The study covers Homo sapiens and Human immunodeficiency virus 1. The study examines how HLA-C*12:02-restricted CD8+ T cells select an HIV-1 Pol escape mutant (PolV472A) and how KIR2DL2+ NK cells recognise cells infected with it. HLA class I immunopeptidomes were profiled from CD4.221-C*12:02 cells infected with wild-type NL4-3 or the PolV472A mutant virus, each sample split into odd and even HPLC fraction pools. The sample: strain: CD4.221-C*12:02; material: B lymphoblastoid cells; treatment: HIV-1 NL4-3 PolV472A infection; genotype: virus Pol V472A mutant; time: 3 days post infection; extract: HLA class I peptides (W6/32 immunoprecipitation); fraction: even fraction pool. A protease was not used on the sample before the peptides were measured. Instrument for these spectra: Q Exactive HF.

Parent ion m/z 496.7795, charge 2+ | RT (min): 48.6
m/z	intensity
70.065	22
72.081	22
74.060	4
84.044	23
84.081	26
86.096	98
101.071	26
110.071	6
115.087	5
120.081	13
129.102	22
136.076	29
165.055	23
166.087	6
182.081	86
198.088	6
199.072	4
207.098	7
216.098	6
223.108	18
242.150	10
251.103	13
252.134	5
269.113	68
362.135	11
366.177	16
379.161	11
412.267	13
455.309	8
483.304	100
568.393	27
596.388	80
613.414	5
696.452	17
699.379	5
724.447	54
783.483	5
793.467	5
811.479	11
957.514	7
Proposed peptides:
- RAALALQSY (prob. 99%)
Modified residues: none | Formula: C44H73N13O13 | Explained intensity: 75% | Bonds covered: 5 of 8 | Order taken from the database: R1-L4
Interpreted peaks:
70.065	22	unknown
72.081	22	unknown
74.060	4	unknown
84.044	23	imm(Q-NH3)
84.081	26	unknown
86.096	98	imm(L/I)
101.071	26	imm(Q)
110.071	6	unknown
115.087	5	unknown
120.081	13	unknown
129.102	22	unknown
136.076	29	imm(Y)
165.055	23	unknown
166.087	6	unknown
182.081	86	y1
198.088	6	internal QS-H2O
199.072	4	unknown
207.098	7	unknown
216.098	6	internal QS
223.108	18	unknown
242.150	10	internal LQ
251.103	13	y2-H2O
252.134	5	unknown
269.113	68	y2
362.135	11	unknown
366.177	16	unknown
379.161	11	y3-H2O
412.267	13	b4
455.309	8	a5
483.304	100	b5
568.393	27	a6
596.388	80	b6
613.414	5	unknown
696.452	17	a7
699.379	5	unknown
724.447	54	b7
783.483	5	a8
793.467	5	b8-H2O
811.479	11	b8
957.514	7	unknown